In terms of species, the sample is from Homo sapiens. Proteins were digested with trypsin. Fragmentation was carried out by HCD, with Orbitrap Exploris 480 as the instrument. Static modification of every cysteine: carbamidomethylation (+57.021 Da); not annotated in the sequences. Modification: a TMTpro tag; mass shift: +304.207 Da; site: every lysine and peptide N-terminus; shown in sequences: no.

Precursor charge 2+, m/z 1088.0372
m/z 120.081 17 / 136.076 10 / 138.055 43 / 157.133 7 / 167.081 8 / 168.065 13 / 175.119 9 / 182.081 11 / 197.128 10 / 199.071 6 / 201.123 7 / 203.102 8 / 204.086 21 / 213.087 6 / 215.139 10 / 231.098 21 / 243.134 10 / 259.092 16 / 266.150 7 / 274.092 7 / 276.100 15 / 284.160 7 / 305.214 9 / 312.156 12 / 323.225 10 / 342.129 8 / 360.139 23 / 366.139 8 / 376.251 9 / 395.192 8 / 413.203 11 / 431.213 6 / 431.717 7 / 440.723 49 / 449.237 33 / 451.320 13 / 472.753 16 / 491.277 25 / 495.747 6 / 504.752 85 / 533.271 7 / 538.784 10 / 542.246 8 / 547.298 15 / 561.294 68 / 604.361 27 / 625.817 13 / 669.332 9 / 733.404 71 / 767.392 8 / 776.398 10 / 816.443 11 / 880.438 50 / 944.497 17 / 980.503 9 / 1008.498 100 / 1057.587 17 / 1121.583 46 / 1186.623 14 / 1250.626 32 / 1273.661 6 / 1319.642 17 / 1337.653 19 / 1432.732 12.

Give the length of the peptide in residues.
It contains 16 residues.

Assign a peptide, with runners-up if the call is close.
1. ADLEM[Oxidation]QIESLTEELAY: 0.99

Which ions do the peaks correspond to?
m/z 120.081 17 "unassigned" / 136.076 10 "imm. Y" / 138.055 43 "unassigned" / 157.133 7 "unassigned" / 167.081 8 "unassigned" / 168.065 13 "unassigned" / 175.119 9 "unassigned" / 182.081 11 "y1" / 197.128 10 "unassigned" / 199.071 6 "unassigned" / 201.123 7 "unassigned" / 203.102 8 "unassigned" / 204.086 21 "unassigned" / 213.087 6 "unassigned" / 215.139 10 "unassigned" / 231.098 21 "unassigned" / 243.134 10 "unassigned" / 259.092 16 "unassigned" / 266.150 7 "unassigned" / 274.092 7 "unassigned" / 276.100 15 "unassigned" / 284.160 7 "unassigned" / 305.214 9 "intact tag" / 312.156 12 "unassigned" / 323.225 10 "unassigned" / 342.129 8 "TEE-18 internal" / 360.139 23 "TEE internal" / 366.139 8 "unassigned" / 376.251 9 "b1" / 395.192 8 "unassigned" / 413.203 11 "unassigned" / 431.213 6 "ESLT internal" / 431.717 7 "unassigned" / 440.723 49 "unassigned" / 449.237 33 "unassigned" / 451.320 13 "unassigned" / 472.753 16 "unassigned" / 491.277 25 "b2" / 495.747 6 "unassigned" / 504.752 85 "unassigned" / 533.271 7 "unassigned" / 538.784 10 "unassigned" / 542.246 8 "unassigned" / 547.298 15 "unassigned" / 561.294 68 "unassigned" / 604.361 27 "b3" / 625.817 13 "unassigned" / 669.332 9 "unassigned" / 733.404 71 "b4" / 767.392 8 "unassigned" / 776.398 10 "unassigned" / 816.443 11 "b5-64" / 880.438 50 "b5" / 944.497 17 "b6-64" / 980.503 9 "a6" / 1008.498 100 "b6" / 1057.587 17 "b7-64" / 1121.583 46 "b7" / 1186.623 14 "b8-64" / 1250.626 32 "b8" / 1273.661 6 "b9-64" / 1319.642 17 "b9-18" / 1337.653 19 "b9" / 1432.732 12 "b10-18".

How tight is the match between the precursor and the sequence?
Theoretical m/z 1088.0385; mass error -1.2 ppm.

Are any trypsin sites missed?
None.

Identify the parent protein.
Keratin, type I cytoskeletal 10 (KRT10, P13645), residues 267 to 282.

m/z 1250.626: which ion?
For m/z 1250.626, the assignment is b8: the first 8 residues (ADLEMQIE), charge 1+.